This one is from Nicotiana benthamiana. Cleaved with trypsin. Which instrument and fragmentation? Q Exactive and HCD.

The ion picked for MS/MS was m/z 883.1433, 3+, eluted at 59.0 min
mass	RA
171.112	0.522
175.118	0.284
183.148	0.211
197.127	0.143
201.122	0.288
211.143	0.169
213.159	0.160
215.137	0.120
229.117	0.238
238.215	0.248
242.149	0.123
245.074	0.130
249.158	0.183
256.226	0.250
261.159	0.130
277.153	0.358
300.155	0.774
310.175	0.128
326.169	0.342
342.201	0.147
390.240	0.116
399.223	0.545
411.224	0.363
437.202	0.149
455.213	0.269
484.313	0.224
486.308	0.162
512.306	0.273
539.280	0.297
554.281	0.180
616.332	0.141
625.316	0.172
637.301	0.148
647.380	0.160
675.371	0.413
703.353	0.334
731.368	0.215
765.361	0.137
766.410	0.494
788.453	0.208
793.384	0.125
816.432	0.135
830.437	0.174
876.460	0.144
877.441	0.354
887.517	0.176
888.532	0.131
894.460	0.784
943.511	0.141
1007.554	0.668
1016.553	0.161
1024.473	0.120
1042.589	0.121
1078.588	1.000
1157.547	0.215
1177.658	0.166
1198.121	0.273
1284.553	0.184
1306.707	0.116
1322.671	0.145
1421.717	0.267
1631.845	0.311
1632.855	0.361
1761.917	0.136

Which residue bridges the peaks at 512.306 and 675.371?
The spacing of 163.065 matches tyrosine (Y), whose residue mass is 163.063.

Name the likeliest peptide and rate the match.
GIEVLYLVEPIDEVAIQNLQTYK, probability 99%

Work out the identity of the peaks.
[(171.112, "b2+"), (183.148, "internal-PI-CO"), (201.122, "internal-EV-CO"), (211.143, "internal-PI"), (213.159, "internal-VL"), (229.117, "internal-EV"), (242.149, "internal-IQ"), (245.074, "internal-DE"), (249.158, "internal-LY-CO"), (277.153, "internal-LY"), (300.155, "b3+"), (310.175, "y2+"), (326.169, "internal-VEP"), (342.201, "internal-IEV"), (390.240, "internal-LYL"), (399.223, "b4+"), (411.224, "y3+"), (455.213, "internal-EPID"), (484.313, "a5+"), (512.306, "b5+"), (539.280, "y4+"), (554.281, "internal-PIDEV"), (625.316, "internal-PIDEVA"), (675.371, "b6+"), (766.410, "y6+"), (788.453, "b7+"), (816.432, "y14++"), (876.460, "y7-H2O+"), (877.441, "y7-NH3+"), (887.517, "b8+"), (894.460, "y7+"), (1007.554, "y8+"), (1016.553, "b9+"), (1078.588, "y9+"), (1177.658, "y10+"), (1306.707, "y11+"), (1421.717, "y12+"), (1631.845, "y14+"), (1632.855, "y14+ 13C")]

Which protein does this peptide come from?
Heat shock protein 81-1-like (LOC104218452, A0A1U7VZ16, Nicotiana sylvestris), residues 570 to 592; it is shared, with other genes numbering 4.

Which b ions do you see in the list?
b2, b3, b4, b5, b6, b7, b8 and b9.

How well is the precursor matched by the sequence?
Error in ppm: -2.9 (calculated m/z 883.1458).

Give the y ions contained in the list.
y2, y3, y4, y6, y7, y8, y9, y10, y11, y12 and y14.